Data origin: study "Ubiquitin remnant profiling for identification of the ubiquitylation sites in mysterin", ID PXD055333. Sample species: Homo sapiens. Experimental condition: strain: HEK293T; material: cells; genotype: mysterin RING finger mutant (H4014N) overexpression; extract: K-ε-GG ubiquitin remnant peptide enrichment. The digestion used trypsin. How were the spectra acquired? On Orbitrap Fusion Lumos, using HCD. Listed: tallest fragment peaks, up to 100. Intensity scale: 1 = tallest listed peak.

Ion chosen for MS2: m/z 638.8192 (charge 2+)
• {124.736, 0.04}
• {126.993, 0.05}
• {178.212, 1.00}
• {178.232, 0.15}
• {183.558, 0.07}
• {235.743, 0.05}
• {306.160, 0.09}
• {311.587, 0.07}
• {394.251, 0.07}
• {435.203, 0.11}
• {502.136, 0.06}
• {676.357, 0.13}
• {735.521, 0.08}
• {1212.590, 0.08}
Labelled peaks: y2 306.160 | y3 435.203 | y5 676.357
Peptide candidates: {"ETQK[GG]LQEMR": 0.90}
PTMs: a diglycine remnant of ubiquitin on K4 | Molecular formula: C51H89N17O19S | Mass error: -0.2 ppm | Share of listed intensity explained: 16% | Bond coverage: 3 of 8 | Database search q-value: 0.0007 | Measured neutral mass: 1275.624 Da